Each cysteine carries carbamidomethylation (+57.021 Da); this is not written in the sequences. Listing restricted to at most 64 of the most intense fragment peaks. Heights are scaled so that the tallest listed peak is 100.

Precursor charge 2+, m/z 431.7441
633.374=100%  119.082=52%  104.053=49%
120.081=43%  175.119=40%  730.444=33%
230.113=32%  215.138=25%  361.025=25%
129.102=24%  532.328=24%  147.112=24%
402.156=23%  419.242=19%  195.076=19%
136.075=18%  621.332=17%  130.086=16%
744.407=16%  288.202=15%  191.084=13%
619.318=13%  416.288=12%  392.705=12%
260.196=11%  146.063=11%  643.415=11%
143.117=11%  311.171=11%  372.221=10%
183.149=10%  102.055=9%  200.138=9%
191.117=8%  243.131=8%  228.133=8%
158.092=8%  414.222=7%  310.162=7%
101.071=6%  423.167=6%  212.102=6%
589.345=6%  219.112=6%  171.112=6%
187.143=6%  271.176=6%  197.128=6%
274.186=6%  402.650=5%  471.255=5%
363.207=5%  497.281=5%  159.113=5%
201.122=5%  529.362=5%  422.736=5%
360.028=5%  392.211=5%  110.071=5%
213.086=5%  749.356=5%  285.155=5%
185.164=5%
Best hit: TQTLMLR
How sure: almost certain
Precursor mass error: -0.7 ppm
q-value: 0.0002
Explained peaks: 101.071 [immonium Q], 104.053 [immonium M], 158.092 [y1-NH3], 175.119 [y1], 212.102 [b2-H2O], 213.086 [b2-NH3], 230.113 [b2], 271.176 [y2-NH3], 288.202 [y2], 419.242 [y3], 422.736 [prec-H2O²⁺], 532.328 [y4], 633.374 [y5], 744.407 [y6-NH3]

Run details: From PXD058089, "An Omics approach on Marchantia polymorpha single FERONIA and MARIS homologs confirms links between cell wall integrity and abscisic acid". The analysed material came from Marchantia polymorpha. Sample details: run type: fraction series; material: thallus with rhizoids; pooled conditions: Tak-1, Tak-2, Mpfer-1, Mpmri-1; extract: strong cation exchange fractionation; fraction: SCX fraction 7. Proteolytic enzyme: trypsin. MS instrument: Q Exactive Plus | fragmentation: HCD.